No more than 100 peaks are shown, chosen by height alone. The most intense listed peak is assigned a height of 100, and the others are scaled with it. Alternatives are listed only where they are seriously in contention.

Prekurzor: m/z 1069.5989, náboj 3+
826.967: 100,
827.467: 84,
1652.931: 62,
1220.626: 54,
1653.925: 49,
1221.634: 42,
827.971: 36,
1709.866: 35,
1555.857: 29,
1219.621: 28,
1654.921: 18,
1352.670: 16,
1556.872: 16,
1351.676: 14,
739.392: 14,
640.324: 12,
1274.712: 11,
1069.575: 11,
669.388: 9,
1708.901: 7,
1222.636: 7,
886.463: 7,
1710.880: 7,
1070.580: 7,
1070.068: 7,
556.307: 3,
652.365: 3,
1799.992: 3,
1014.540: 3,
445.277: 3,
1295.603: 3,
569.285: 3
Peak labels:
445.277  y5
1014.540  y10
1274.712  y12
1555.857  y15
1652.931  y16
826.967  y16++
1799.992  y17
556.307  b6
669.388  b7
652.365  b7-NH3
1220.626  b13-NH3
827.467  y16++ iso1
827.971  y16++ iso2
1221.634  b13-NH3 iso1
1222.636  b13-NH3 iso2
1556.872  y15 iso1
1653.925  y16 iso1
1654.921  y16 iso2
Candidates, best first: {"GLSNLALPSGVEVAVFPPALFINQVIDGLAGK": "fairly high"}
Elemental formula: C149H240N36O42 | Monoisotopic mass: 3205.7751 Da | Mass error: -0.1 ppm | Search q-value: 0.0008 | Source protein: Triosephosphate isomerase (tpiA, Q88DV4) | Neutral mass: 3205.775 Da | Residues whose order the peaks leave open: G1-A6, P8-V15, P18-L20, F21-I22, N23-D27, G28-K32

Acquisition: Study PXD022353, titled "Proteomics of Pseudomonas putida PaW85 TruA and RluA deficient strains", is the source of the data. Sample species: Pseudomonas putida KT2440. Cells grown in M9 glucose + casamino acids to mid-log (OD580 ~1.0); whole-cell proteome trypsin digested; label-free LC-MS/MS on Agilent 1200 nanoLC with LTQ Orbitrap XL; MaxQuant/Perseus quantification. Proteins were cut into peptides with trypsin. What were the spectra measured on? LTQ Orbitrap XL.